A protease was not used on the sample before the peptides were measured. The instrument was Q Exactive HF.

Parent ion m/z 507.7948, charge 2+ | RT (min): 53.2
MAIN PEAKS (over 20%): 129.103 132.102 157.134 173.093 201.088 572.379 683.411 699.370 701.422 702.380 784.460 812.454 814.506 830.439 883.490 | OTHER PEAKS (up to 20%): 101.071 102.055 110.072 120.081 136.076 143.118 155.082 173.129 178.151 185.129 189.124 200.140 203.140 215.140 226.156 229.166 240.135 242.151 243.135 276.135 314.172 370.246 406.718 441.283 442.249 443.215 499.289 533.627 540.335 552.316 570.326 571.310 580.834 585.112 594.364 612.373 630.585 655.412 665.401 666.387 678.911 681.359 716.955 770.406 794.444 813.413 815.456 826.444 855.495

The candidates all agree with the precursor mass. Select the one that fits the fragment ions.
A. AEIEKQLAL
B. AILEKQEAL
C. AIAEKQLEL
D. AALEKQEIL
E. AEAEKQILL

A = AEIEKQLAL. b and y ions that find a matching peak: 13 for A, 7 for B, 4 for C, 4 for D and 6 for E.

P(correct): 99%
Annotated peaks:
| m/z | ion |
|---|---|
| 101.071 | Imm-Q |
| 102.055 | Imm-E |
| 132.102 | y1 |
| 173.093 | a2 |
| 185.129 | y2-H2O |
| 201.088 | b2 |
| 203.140 | y2 |
| 215.140 | int(EI-CO) |
| 242.151 | int(QL) |
| 243.135 | int(EI) |
| 314.172 | b3 |
| 370.246 | int(KQL) |
| 441.283 | int(KQLA) |
| 442.249 | b8^2 |
| 443.215 | b4 |
| 499.289 | int(IEKQ) |
| 571.310 | b5 |
| 572.379 | y5 |
| 681.359 | b6-H2O |
| 683.411 | y6-H2O |
| 699.370 | b6 |
| 701.422 | y6 |
| 784.460 | a7 |
| 794.444 | b7-H2O |
| 812.454 | b7 |
| 814.506 | y7 |
| 855.495 | a8 |
| 883.490 | b8 |